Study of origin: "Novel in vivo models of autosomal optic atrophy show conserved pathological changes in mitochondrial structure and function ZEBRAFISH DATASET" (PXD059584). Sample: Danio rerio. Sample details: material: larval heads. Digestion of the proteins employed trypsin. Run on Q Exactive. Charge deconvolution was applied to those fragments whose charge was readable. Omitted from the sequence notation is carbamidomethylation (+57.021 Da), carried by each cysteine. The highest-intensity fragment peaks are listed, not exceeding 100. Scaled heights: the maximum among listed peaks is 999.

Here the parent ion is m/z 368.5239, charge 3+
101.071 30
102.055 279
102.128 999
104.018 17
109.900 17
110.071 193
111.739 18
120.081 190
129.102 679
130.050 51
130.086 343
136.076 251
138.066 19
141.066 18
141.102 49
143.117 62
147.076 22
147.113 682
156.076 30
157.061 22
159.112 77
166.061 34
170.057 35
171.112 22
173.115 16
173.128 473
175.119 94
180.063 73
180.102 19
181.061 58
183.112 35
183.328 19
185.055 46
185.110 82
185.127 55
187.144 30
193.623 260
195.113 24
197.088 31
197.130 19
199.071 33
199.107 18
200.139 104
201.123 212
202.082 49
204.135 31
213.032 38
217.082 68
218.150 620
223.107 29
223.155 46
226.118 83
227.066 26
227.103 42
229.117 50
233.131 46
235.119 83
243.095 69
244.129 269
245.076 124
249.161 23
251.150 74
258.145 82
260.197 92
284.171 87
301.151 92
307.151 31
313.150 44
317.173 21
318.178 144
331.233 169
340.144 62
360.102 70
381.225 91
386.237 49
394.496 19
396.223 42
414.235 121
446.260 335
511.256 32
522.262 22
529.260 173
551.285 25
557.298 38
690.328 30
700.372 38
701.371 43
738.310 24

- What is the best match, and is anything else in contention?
  KDGIDEDIAK (confident)

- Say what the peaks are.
  102.055 imm(E)
129.102 y1-H2O
130.086 y1-NH3
147.113 y1
199.107 b4-NH3 2+
200.139 y2-H2O
201.123 y2-NH3
218.150 y2
226.118 b2-H2O
227.103 b2-NH3
244.129 b2
301.151 b3
331.233 y3
360.102 int(DED)
386.237 a4
396.223 b4-H2O
414.235 b4
446.260 y4
511.256 b5-H2O
529.260 b5
557.298 y5-H2O
690.328 y6

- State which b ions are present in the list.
  b2, b3, b4 and b5.

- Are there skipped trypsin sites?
  1 missed, following K1.